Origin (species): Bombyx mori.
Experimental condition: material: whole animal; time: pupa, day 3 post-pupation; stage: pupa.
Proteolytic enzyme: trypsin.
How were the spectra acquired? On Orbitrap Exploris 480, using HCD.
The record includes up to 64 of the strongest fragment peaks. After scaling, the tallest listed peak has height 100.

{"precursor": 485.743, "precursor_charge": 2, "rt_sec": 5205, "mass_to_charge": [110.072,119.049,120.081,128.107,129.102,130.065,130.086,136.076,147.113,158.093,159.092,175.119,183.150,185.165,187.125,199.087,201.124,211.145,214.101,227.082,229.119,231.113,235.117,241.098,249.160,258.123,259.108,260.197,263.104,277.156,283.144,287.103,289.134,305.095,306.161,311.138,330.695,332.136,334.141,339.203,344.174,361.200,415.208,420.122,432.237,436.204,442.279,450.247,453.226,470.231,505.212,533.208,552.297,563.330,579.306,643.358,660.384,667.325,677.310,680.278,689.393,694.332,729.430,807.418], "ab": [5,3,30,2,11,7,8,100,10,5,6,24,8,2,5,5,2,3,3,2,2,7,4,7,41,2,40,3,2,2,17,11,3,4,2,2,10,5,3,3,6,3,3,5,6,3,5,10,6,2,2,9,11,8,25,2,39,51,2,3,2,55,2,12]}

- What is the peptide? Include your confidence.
  YIDFAWR (99%)

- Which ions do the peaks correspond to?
  120.081,imm F
136.076,imm Y
158.093,y1-NH3
159.092,imm W
175.119,y1
201.124,int ID-CO
229.119,int ID
249.160,a2
258.123,int AW
263.104,int DF
277.156,b2
334.141,int DFA
344.174,y2-NH3
361.200,y2
415.208,y3-NH3
432.237,y3
579.306,y4
677.310,y5-NH3
694.332,y5
807.418,y6

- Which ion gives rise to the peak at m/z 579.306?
  What appears at m/z 579.306 is y4, namely the last 4 residues (FAWR), charge 1+.

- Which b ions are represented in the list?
  b2.